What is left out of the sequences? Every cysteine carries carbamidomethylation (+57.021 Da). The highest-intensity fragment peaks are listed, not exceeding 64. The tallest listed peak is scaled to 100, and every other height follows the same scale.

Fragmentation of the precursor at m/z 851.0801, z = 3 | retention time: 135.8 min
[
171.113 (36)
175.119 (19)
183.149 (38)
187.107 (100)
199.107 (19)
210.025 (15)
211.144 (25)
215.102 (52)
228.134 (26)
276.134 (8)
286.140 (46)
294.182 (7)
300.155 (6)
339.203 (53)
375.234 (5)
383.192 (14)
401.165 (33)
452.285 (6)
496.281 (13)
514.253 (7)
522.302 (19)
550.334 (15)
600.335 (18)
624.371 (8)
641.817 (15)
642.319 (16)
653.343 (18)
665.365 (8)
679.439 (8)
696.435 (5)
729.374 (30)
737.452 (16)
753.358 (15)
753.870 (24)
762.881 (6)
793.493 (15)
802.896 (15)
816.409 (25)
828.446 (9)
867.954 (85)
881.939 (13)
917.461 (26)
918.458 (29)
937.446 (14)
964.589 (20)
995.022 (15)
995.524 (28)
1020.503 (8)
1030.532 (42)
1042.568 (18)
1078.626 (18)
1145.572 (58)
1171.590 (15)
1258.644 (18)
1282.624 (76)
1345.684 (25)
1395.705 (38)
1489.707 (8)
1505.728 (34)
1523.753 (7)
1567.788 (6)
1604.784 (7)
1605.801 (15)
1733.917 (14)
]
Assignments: 187.11 a2, 215.10 b2, 286.14 b3, 300.16 internal ADL, 401.17 b4, 514.25 b5, 600.34 y5, 729.37 y6, 753.36 y13 2+, 802.90 y14 2+, 828.45 y7, 881.94 y16 2+, 937.45 y17-NH3 2+, 1042.57 y9, 1258.64 y11, 1345.68 y12, 1505.73 y13, 1604.78 y14
Top candidate: DVADLFQSAVCSSETLVEKN(-17.03)DLK [70%]
Measured neutral mass: 2550.218 Da

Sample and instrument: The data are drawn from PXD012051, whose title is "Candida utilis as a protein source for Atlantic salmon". The sample is from Salmo salar. Sample details: material: blood plasma. The peptides come from proteins digested with trypsin. Acquired on Q Exactive.